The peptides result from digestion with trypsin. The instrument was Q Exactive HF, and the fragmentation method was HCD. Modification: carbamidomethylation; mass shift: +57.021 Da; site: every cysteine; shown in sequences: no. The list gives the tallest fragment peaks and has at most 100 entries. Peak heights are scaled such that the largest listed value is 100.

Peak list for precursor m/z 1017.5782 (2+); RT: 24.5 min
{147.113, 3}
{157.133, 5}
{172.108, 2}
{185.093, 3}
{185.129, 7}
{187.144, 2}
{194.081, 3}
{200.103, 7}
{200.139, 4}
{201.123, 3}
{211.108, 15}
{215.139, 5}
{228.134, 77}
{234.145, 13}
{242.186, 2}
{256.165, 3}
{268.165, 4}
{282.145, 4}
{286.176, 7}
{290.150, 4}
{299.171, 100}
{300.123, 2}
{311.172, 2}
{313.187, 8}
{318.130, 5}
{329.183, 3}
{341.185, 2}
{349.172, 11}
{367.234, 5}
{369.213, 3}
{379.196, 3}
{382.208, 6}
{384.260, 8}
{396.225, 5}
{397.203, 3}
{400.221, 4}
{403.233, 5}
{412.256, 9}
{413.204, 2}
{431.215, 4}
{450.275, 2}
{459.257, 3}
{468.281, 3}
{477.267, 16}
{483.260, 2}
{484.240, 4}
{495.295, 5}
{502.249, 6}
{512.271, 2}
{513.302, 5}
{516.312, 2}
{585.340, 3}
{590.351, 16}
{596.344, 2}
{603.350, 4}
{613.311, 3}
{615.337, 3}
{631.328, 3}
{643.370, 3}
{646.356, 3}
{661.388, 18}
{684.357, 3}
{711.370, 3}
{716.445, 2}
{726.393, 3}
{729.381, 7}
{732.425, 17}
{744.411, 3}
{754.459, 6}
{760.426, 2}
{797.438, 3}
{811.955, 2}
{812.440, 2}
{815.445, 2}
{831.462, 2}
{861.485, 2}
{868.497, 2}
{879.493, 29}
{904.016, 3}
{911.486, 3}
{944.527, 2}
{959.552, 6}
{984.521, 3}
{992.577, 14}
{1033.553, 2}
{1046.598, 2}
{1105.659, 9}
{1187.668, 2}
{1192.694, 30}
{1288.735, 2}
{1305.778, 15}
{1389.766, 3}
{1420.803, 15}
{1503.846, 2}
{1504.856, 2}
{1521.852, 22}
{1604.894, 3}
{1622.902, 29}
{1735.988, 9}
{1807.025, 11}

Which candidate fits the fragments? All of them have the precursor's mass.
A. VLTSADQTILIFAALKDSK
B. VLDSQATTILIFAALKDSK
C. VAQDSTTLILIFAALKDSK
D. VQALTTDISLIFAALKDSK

VQALTTDISLIFAALKDSK, choice D.

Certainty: almost certain
Matched peaks:
  147.113 y1
  157.133 int AL-28
  172.108 int QA-28
  185.129 int AL
  187.144 int LT-28
  200.103 int QA
  200.139 a2
  201.123 int IS
  211.108 b2-17
  215.139 int LT
  228.134 b2
  234.145 y2
  242.186 int LK
  256.165 int AAL
  268.165 int ALT-18
  282.145 b3-17
  286.176 int ALT
  290.150 int FAA
  299.171 b3
  313.187 int QAL
  318.130 int TTD
  349.172 y3
  384.260 a4
  403.233 int IFAA
  412.256 b4
  431.215 int LTTD
  459.257 y4-18
  477.267 y4
  495.295 b5-18
  513.302 b5
  590.351 y5
  596.344 b6-18
  661.388 y6
  711.370 b7-18
  729.381 b7
  732.425 y7
  811.955 y15(2+)
  861.485 y8-18
  868.497 y16(2+)
  879.493 y8
  904.016 y17(2+)
  911.486 b9-18
  944.527 b18(2+)
  992.577 y9
  1105.659 y10
  1192.694 y11
  1305.778 y12
  1420.803 y13
  1503.846 y14-18
  1504.856 y14-18 isotope
  1521.852 y14
  1604.894 y15-18
  1622.902 y15
  1735.988 y16
  1807.025 y17